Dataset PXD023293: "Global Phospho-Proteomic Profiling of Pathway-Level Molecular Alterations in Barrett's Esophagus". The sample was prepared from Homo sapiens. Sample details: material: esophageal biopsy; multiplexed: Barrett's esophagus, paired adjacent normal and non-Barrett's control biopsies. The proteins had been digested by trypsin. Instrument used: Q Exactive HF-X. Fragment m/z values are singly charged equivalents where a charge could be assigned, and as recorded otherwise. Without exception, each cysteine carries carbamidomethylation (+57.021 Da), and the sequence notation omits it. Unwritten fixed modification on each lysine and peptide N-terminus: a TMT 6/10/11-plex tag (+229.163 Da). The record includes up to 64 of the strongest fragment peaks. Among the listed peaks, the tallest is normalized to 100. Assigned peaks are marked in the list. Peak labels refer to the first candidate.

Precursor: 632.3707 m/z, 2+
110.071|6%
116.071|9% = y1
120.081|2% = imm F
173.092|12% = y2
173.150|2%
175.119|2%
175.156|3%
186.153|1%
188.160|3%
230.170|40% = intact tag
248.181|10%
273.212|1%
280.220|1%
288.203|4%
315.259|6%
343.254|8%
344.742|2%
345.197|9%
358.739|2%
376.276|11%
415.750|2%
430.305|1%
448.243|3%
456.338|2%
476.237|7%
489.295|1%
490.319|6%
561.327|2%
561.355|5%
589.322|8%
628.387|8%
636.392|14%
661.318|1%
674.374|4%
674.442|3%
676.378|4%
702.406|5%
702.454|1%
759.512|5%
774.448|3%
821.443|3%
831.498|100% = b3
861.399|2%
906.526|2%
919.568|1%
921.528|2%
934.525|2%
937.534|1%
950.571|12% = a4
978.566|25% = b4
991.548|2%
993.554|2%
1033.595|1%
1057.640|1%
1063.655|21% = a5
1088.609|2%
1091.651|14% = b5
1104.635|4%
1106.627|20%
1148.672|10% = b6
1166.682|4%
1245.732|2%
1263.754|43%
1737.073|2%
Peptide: KEDFLGP
Probability correct: 0.70
Alternatives: anything else (0.30)
Precursor neutral mass: 1262.727 Da